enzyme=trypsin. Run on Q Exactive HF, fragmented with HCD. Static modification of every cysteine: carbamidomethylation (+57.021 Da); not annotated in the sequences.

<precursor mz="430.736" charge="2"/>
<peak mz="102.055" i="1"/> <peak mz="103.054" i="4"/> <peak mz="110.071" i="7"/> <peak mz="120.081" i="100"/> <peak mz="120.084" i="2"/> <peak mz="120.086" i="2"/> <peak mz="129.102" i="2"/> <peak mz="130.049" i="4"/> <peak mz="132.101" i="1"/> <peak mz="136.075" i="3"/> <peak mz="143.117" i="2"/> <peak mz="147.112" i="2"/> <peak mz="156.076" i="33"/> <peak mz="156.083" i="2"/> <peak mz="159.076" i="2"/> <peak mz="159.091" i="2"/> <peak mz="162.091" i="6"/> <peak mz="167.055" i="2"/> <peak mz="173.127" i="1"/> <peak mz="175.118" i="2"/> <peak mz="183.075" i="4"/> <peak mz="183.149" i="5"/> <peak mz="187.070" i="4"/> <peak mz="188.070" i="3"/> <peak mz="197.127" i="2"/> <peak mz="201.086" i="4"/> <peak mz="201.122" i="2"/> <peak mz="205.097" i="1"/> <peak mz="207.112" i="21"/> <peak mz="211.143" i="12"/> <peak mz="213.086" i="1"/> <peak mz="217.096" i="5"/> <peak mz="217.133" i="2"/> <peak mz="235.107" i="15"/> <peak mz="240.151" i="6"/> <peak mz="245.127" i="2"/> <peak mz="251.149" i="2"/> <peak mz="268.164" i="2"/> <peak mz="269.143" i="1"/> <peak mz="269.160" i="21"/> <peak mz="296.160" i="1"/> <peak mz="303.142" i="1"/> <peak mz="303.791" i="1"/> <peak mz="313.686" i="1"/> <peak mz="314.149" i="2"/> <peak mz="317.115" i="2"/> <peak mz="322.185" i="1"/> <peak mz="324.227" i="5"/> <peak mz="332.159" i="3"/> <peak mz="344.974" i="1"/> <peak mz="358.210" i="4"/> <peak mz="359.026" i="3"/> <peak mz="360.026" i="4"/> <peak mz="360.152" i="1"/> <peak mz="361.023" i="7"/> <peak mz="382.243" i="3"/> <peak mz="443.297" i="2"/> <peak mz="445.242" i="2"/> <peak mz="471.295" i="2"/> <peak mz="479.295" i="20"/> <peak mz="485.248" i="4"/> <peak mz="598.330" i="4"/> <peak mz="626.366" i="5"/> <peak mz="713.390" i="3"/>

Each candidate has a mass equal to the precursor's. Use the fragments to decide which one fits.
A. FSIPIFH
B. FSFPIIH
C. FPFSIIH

B fits best.

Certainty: 0.99
Explained peaks:
mz,ion
110.071,imm(H)
120.081,imm(F)
156.076,y1
183.149,int. PI-CO
207.112,a2
211.143,int. PI
217.096,b2-H2O
217.133,int. FP-CO
235.107,b2
240.151,y4++
245.127,int. FP
251.149,y2-H2O
269.160,y2
313.686,y5++
314.149,int. SFP-H2O
324.227,int. PII
332.159,int. SFP
358.210,int. FPI
382.243,y3
445.242,int. SFPI
471.295,int. FPII
479.295,y4
626.366,y5
713.390,y6